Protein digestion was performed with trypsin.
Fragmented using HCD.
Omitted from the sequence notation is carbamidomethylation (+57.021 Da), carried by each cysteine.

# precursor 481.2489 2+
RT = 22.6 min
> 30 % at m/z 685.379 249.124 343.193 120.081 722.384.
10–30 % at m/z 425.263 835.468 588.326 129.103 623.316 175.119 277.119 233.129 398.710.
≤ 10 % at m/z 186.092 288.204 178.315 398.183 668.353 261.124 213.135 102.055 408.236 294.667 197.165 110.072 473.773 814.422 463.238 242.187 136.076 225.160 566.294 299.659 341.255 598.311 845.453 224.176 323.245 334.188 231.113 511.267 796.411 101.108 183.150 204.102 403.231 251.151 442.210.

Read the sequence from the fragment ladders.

For precursor m/z 481.2489 and charge 2+: neutral mass 960.483 Da.

y ions: C-terminus first, starting mass water plus a proton (19.018):
y1 175.119: +156.101 = R
y2 288.204: +113.085 = L/I
y3 425.263: +137.059 = H
y4 588.326: +163.063 = Y
y5 685.379: +97.053 = P
y6 814.422: +129.043 = E
MH+ minus the last y ion: 147.07 = F

FEPYHIR, calculated mass 960.482 Da, is the peptide that was matched. Note that the steps do not separate L from I.

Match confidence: 99%
Peak labels: 685.379 y5, 249.124 a2, 343.193 y5(2+), 120.081 imm. F, 425.263 y3, 588.326 y4, 175.119 y1, 277.119 b2, 233.129 int(PY-CO), 398.710 y6-H2O(2+), 288.204 y2, 398.183 int(PYH), 668.353 y5-NH3, 261.124 int(PY), 102.055 imm. E, 408.236 y3-NH3, 294.667 y4(2+), 110.072 imm. H, 814.422 y6, 136.076 imm. Y, 511.267 int(PYHI), 796.411 y6-H2O, 251.151 int(HI)